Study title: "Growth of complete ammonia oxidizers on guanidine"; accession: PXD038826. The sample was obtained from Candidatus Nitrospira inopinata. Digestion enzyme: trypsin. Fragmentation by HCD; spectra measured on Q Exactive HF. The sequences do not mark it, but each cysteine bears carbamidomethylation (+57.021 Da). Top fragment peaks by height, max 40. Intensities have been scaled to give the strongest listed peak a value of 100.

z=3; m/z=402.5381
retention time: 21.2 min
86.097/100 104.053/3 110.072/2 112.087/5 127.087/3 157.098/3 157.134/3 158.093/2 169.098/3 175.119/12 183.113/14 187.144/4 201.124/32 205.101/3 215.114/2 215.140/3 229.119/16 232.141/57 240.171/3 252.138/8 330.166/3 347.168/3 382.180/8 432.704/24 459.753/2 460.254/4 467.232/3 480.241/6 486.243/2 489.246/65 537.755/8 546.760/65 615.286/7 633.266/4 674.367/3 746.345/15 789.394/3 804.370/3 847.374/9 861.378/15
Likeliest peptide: LDLTMERDGR
P(correct): 99%
Intensity explained: 84%
Bonds covered: 8 of 9
From protein: Uncharacterized protein (NITINOP_0677, A0A0S4KTF0)
Position in protein: 119-128
Taxon: Candidatus Nitrospira
Observed mass: 1204.592 Da
Order taken from the database: M5-E6
Marked peaks:
86.097/100(Imm-L/I) 104.053/3(Imm-M) 110.072/2(unassigned) 112.087/5(Imm-R-NH3) 127.087/3(unassigned) 157.098/3(unassigned) 157.134/3(unassigned) 158.093/2(y1-NH3) 169.098/3(unassigned) 175.119/12(y1) 183.113/14(unassigned) 187.144/4(internal-LT-CO) 201.124/32(a2) 205.101/3(unassigned) 215.114/2(y2-NH3) 215.140/3(internal-LT) 229.119/16(b2) 232.141/57(y2) 240.171/3(unassigned) 252.138/8(y4++) 330.166/3(internal-DLT) 347.168/3(y3) 382.180/8(y6++) 432.704/24(y7++) 459.753/2(unassigned) 460.254/4(unassigned) 467.232/3(unassigned) 480.241/6(y8-H2O++) 486.243/2(y4-NH3) 489.246/65(y8++) 537.755/8(y9-H2O++) 546.760/65(y9++) 615.286/7(y5-NH3) 633.266/4(unassigned) 674.367/3(unassigned) 746.345/15(unassigned) 789.394/3(unassigned) 804.370/3(unassigned) 847.374/9(y7-NH3) 861.378/15(unassigned)